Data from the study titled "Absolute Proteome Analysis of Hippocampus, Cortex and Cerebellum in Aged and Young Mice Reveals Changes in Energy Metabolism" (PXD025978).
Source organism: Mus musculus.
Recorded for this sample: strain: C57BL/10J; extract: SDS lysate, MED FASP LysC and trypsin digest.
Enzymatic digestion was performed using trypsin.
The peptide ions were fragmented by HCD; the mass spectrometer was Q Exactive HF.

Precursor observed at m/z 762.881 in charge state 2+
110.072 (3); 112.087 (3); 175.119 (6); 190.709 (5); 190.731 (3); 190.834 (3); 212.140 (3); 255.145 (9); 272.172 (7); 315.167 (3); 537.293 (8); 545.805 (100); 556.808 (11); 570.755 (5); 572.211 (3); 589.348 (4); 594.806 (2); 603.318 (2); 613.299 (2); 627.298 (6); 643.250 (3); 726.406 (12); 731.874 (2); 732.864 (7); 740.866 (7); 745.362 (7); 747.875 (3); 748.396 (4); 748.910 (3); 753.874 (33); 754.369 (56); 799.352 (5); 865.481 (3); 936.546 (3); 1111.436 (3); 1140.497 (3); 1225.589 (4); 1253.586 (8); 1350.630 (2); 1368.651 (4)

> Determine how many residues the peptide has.
13 residues.

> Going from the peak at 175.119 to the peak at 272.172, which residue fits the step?
A residue mass of 97.053, that of proline (P), matches the observed gap of 97.053.

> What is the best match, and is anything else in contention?
STMDHARHGFLPR (99%)

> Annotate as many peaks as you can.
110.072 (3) [H immonium]; 112.087 (3) [R-NH3 immonium]; 175.119 (6) [y1]; 190.709 (5) [?]; 190.731 (3) [?]; 190.834 (3) [?]; 212.140 (3) [?]; 255.145 (9) [y2-NH3]; 272.172 (7) [y2]; 315.167 (3) [?]; 537.293 (8) [y9-NH3^2]; 545.805 (100) [y9^2]; 556.808 (11) [?]; 570.755 (5) [b10^2]; 572.211 (3) [b5]; 589.348 (4) [y5]; 594.806 (2) [y10-NH3^2]; 603.318 (2) [y10^2]; 613.299 (2) [?]; 627.298 (6) [b11^2]; 643.250 (3) [b6]; 726.406 (12) [y6]; 731.874 (2) [?]; 732.864 (7) [?]; 740.866 (7) [?]; 745.362 (7) [?]; 747.875 (3) [?]; 748.396 (4) [?]; 748.910 (3) [?]; 753.874 (33) [prec-H2O^2]; 754.369 (56) [prec-NH3^2]; 799.352 (5) [b7]; 865.481 (3) [y7-NH3]; 936.546 (3) [?]; 1111.436 (3) [?]; 1140.497 (3) [b10]; 1225.589 (4) [a11]; 1253.586 (8) [b11]; 1350.630 (2) [b12]; 1368.651 (4) [?]